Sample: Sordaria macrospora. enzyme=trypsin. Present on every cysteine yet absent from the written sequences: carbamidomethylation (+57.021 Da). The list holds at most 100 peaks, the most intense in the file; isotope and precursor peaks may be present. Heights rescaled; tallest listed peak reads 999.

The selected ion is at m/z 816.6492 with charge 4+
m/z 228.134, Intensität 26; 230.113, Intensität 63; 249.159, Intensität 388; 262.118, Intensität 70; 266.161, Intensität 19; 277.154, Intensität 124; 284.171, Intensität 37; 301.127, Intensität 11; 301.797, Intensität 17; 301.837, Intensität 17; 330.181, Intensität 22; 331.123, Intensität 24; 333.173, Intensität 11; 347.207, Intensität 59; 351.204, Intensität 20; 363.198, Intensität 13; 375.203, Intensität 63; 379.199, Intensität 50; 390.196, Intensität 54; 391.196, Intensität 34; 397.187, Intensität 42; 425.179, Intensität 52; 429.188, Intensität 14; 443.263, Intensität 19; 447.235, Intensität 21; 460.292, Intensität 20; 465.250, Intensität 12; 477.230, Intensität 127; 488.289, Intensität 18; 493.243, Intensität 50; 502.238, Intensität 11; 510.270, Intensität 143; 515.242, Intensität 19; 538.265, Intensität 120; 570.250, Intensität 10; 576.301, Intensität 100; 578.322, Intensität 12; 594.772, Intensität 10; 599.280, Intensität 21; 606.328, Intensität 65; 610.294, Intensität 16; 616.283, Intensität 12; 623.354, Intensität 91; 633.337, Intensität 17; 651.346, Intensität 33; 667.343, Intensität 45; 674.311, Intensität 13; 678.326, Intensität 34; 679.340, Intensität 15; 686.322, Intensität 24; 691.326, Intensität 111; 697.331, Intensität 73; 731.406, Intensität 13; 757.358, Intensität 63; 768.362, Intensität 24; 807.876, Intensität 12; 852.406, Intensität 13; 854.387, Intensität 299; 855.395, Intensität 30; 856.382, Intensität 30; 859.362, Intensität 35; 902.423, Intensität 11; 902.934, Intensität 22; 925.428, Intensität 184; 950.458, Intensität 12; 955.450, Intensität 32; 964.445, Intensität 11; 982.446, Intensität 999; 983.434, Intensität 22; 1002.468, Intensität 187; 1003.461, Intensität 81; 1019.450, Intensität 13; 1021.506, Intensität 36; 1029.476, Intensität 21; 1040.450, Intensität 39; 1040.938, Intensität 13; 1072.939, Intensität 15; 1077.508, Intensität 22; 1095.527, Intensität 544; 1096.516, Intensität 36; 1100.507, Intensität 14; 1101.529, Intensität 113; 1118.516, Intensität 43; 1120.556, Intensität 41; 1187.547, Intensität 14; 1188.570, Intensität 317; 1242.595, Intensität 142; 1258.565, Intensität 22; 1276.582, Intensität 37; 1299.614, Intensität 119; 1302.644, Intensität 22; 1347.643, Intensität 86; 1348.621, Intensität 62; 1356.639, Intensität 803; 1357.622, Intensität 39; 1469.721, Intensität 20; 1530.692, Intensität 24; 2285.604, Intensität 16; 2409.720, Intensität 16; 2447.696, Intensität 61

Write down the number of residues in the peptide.
Number of residues: 31.

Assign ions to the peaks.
{"284.171": "y2 +HK", "447.235": "y3 +Y", "610.294": "y4 +Y", "697.331": "y5 +S", "768.362": "y6 +A", "1002.468": "y8 +FS", "1101.529": "y9 +V", "1188.570": "y10 +S", "594.772": "y10 2+", "1530.692": "y13 +DNL", "902.423": "y16 2+ +TAT", "230.113": "b3 +SAA", "686.322": "b7", "757.358": "b8 +A", "955.450": "b10 +PT", "1118.516": "b11 +Y", "1276.582": "b13 +SA", "1347.643": "b14 +A", "674.311": "b14 2+", "266.161": "y2-H2O", "807.876": "y14-NH3 2+", "950.458": "y17-NH3 2+", "1021.506": "y19-NH3 2+", "1100.507": "b11-H2O", "1187.547": "b12-H2O", "1258.565": "b13-H2O", "1029.476": "b21-H2O 2+"}

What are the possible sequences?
{"SAAVGYHAPTYSAAITATDNLSVFSASYYHK": "secure"}

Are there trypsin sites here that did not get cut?
Zero.

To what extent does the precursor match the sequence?
Using the theoretical m/z of 816.6466, one obtains an error of +3.2 ppm.

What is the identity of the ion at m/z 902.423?
You are looking at y16 2+ at m/z 902.423, which corresponds to the last 16 residues (TATDNLSVFSASYYHK), charge 2+.